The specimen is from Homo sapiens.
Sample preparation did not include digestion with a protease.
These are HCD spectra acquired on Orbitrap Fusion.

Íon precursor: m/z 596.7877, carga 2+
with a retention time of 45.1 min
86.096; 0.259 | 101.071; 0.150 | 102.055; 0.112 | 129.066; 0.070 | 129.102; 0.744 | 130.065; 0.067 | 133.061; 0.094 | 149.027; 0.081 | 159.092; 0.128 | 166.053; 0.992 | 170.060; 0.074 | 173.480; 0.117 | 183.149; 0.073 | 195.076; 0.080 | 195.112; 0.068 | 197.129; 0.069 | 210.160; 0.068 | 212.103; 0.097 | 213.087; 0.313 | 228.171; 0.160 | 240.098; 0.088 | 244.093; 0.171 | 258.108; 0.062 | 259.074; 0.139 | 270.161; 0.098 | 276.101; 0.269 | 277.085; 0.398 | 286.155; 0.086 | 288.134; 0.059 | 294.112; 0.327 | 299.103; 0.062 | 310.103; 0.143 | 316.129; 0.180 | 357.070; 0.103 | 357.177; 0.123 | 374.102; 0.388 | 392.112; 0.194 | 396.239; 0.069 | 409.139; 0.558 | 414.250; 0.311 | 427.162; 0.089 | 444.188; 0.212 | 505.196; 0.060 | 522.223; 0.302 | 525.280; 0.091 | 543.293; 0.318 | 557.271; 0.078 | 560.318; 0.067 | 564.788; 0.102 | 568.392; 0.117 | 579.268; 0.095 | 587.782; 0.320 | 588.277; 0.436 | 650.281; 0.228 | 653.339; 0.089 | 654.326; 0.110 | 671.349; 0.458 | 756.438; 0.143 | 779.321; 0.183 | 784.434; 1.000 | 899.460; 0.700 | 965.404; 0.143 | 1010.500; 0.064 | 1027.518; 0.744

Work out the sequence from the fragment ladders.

The precursor's neutral mass is 1191.561 Da, given m/z 596.7877 and charge 2+.

y ladder as read from the C-terminus, with water plus a proton (19.018) as the base:
y1 166.053: +147.035 = M(+15.99)
y2 294.112: +128.059 = Q
y3 409.139: +115.027 = D
y4 522.223: +113.084 = L/I
y5 650.281: +128.058 = Q
y6 779.321: +129.040 = E
y7 965.404: +186.083 = W
The last y ion falls 227.16 short of MH+, which corresponds to perhaps K + V (order unknown)

Take a proton (1.007) as the start and read the b series from the N-terminus:
b2 228.171: +227.164 = perhaps K + V (order unknown)
b3 414.250: +186.079 = W
b4 543.293: +129.043 = E
b5 671.349: +128.056 = Q
b6 784.434: +113.085 = L/I
b7 899.460: +115.026 = D
b8 1027.518: +128.058 = Q
Mass difference, last b ion to MH+ minus H2O: 147.04 = M(+15.99)

That gives [227.164]WEQLDQM[Oxidation]; these steps do not settle the rest. Each L may be isoleucine.

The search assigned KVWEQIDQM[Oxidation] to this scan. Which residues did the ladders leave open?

227.164 Da is KV, whose residues add up to 227.163.
The whole peptide comes to 1191.559 Da, against 1191.561 measured.

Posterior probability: 0.99
Fragment assignments: 166.05 [y1+], 294.11 [y2+], 409.14 [y3+], 522.22 [y4+], 650.28 [y5+], 779.32 [y6+], 965.40 [y7+], 228.17 [b2+], 414.25 [b3+], 543.29 [b4+], 671.35 [b5+], 784.43 [b6+], 899.46 [b7+], 1027.52 [b8+], 276.10 [y2-H2O+], 277.09 [y2-NH3+], 392.11 [y3-NH3+], 505.20 [y4-NH3+], 210.16 [b2-H2O+], 396.24 [b3-H2O+], 525.28 [b4-H2O+], 653.34 [b5-H2O+], 654.33 [b5-NH3+], 1010.50 [b8-NH3+], 756.44 [a6+], 564.79 [parent-CH4SO++], 587.78 [parent-H2O++], 588.28 [parent-NH3++], 240.10 [internal-EQ-H2O], 244.09 [internal-DQ], 258.11 [internal-EQ], 286.16 [internal-VW], 288.13 [internal-WE-CO], 316.13 [internal-WE], 357.18 [internal-QID], 444.19 [internal-WEQ], 557.27 [internal-WEQI], 86.10 [imm L/I], 101.07 [imm Q], 102.06 [imm E], 159.09 [imm W]